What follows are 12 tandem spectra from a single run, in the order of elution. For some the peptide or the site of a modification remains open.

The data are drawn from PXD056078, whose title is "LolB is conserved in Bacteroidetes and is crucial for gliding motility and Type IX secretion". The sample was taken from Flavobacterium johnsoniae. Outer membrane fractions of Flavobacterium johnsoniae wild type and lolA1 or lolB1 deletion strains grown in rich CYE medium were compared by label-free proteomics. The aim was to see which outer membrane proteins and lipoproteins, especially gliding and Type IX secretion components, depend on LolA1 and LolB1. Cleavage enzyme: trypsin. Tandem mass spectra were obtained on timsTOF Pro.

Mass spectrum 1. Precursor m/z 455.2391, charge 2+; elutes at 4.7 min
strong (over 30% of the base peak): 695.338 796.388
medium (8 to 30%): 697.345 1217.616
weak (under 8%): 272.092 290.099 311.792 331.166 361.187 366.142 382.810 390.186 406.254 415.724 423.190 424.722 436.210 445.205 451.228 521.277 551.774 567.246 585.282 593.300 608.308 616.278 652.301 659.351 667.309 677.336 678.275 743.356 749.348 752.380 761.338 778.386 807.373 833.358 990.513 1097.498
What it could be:
1) LTSSDMKK (99%)
Ion assignments: internal-SSD at 290.10, y7-NH3++ at 390.19, y3 at 406.25, y4 at 521.28, y5 at 608.31, y6-H2O at 677.34, y6 at 695.34, y7-H2O at 778.39, y7 at 796.39

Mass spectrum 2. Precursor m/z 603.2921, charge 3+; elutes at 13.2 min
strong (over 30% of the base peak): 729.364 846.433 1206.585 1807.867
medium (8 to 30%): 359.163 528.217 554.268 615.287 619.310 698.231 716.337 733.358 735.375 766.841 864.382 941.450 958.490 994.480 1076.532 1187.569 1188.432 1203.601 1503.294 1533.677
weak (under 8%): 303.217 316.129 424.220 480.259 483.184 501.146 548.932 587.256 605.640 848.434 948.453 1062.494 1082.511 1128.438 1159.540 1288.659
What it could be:
1) FKDENGDGVINNSDRK (90%)
Ion assignments: y2 at 303.22, y5 at 619.31, y6-NH3 at 716.34, y6 at 733.36, y14++ at 766.84, y7 at 846.43

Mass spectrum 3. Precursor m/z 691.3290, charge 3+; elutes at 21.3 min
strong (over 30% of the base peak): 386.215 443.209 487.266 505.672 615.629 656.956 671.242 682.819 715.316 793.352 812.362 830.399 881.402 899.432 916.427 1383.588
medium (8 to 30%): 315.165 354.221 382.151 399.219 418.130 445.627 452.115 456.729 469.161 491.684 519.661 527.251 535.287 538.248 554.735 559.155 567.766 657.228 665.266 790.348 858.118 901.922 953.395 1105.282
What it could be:
1) SINGNNDLAVSASNNNTPNR (90%)
Ion assignments: b3 at 315.17, y3 at 386.22, y4 at 487.27, y7-NH3 at 812.36, b9-H2O at 881.40, b9 at 899.43, y8 at 916.43

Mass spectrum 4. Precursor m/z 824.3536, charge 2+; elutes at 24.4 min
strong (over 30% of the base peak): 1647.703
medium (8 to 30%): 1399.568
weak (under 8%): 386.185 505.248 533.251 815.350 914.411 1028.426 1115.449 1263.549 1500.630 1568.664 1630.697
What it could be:
1) FTHFSDSFSSSENR (90%)
Ion assignments: b3 at 386.19, b4 at 533.25, parent-H2O++ at 815.35, y9 at 1028.43, y10 at 1115.45, y12 at 1399.57, y13 at 1500.63, parent at 1647.70

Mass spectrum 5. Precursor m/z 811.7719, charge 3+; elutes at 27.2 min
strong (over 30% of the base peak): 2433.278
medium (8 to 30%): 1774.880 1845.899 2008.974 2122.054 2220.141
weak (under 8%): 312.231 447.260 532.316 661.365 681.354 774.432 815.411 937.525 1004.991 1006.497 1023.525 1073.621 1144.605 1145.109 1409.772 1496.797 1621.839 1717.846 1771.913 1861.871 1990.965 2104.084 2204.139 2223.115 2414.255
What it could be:
1) LVVLYAGNKDAQHSYIEAAKDK (90%)
Ion assignments: b3 at 312.23, internal-VLYA at 447.26, y5 at 532.32, y7 at 774.43, y18++ at 1004.99, b13 at 1409.77, b14 at 1496.80, y15 at 1717.85, y16 at 1774.88, y17 at 1845.90, y18-H2O at 1990.97, y18 at 2008.97, y19-H2O at 2104.08, y19 at 2122.05, y20-NH3 at 2204.14, parent at 2433.28

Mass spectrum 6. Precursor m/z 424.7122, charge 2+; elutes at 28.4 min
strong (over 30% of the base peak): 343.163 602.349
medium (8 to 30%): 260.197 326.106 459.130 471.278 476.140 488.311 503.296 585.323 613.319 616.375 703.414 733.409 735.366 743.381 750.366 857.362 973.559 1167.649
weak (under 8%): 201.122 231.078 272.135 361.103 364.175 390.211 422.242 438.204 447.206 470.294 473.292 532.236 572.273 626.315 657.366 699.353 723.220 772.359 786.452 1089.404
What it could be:
1) DMNDLIK (95%)
Ion assignments: y2 at 260.20, internal-NDL at 343.16, y4-H2O at 470.29, y4-NH3 at 471.28, b4 at 476.14, y4 at 488.31, y5-NH3 at 585.32, y5 at 602.35

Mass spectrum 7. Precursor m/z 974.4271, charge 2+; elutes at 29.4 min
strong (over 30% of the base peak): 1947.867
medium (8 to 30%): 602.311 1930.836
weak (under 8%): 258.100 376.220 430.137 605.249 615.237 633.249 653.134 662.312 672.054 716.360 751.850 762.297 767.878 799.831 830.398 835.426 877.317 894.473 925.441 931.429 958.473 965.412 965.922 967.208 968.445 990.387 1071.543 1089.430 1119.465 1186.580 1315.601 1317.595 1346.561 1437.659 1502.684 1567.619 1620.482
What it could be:
1) SNMNWEDIQNNPETQK (99%)
Ion assignments: y3 at 376.22, b4-NH3 at 430.14, y5 at 602.31, a5 at 605.25, b5-H2O at 615.24, b5 at 633.25, y6 at 716.36, b6 at 762.30, y7 at 830.40, b7 at 877.32, y8 at 958.47, parent-H2O++ at 965.41, parent-NH3++ at 965.92, b8 at 990.39, y9 at 1071.54, y10 at 1186.58, y11 at 1315.60, b11 at 1346.56, parent at 1947.87

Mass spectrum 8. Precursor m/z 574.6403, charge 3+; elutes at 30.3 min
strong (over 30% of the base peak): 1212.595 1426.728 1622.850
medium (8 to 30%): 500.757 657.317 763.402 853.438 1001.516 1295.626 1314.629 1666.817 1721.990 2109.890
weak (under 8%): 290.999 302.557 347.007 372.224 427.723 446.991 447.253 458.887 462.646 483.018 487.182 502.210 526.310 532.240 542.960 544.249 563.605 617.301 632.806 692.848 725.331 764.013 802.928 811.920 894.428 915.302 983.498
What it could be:
1) VPVITPDFKDYKDGK (99%)
Ion assignments: y4 at 447.25, y8++ at 500.76, y11++ at 657.32, y13++ at 763.40, y14-H2O++ at 802.93, y14++ at 811.92, y7 at 853.44, y8-NH3 at 983.50, y10 at 1212.60, y11-H2O at 1295.63, y12 at 1426.73, y14 at 1622.85

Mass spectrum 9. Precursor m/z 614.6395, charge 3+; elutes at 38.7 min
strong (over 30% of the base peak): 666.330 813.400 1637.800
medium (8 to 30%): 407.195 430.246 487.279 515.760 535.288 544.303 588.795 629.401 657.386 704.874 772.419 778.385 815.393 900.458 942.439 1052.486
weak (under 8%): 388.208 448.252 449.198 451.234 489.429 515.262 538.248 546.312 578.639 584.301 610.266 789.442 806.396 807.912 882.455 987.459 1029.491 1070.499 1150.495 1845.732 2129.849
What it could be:
1) HHIVGIDQEFMSPFGK (99%)
Ion assignments: b3 at 388.21, y7++ at 407.20, y4-H2O at 430.25, y4 at 448.25, b4 at 487.28, b9++ at 515.26, y5 at 535.29, b5 at 544.30, b10++ at 588.80, b6 at 657.39, y6 at 666.33, b7 at 772.42, y7 at 813.40, b8-H2O at 882.46, b8 at 900.46, y8 at 942.44, y9-H2O at 1052.49, y9 at 1070.50

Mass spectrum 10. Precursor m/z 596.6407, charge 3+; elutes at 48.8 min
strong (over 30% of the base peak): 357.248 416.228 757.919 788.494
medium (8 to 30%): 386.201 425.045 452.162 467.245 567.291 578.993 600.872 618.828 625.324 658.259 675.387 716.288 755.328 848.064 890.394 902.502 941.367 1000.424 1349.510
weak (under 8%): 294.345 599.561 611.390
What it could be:
1) EC[Carbamidomethyl]PTLDGLNIGGGFPIK (90%)
Ion assignments: y3 at 357.25, y7 at 675.39, b6 at 716.29, y9 at 902.50, b9 at 1000.42

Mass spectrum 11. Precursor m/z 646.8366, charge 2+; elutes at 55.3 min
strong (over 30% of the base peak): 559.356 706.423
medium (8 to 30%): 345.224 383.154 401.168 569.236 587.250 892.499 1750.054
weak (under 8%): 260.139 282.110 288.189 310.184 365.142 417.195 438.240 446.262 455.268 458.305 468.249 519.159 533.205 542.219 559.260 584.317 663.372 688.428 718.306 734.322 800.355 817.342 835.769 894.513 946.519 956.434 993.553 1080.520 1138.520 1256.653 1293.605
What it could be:
1) [Gln->pyro-Glu]-QSTTWFTIGLR (99%)
Ion assignments: b3-H2O at 282.11, y3 at 345.22, b4-H2O at 383.15, b4 at 401.17, y7-NH3++ at 438.24, y4 at 458.31, y5 at 559.36, b5-H2O at 569.24, b5 at 587.25, y6 at 706.42, b6 at 734.32, b7-H2O at 817.34, y7 at 892.50, y8 at 993.55

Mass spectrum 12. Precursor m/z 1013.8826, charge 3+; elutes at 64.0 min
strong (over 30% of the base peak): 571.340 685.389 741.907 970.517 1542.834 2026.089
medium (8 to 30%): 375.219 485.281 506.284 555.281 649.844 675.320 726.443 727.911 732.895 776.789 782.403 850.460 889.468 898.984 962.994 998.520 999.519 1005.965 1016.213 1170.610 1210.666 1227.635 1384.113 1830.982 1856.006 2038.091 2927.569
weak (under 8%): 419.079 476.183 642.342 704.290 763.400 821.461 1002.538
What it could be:
1) VEKTLNTVEGIQAEVTLNPPLATITMEK (55%)
2) another sequence or form (45%)
Ion assignments: b5 at 571.34, b6 at 685.39, y8-NH3 at 889.47, b18++ at 970.52, y17 at 1856.01, y19 at 2026.09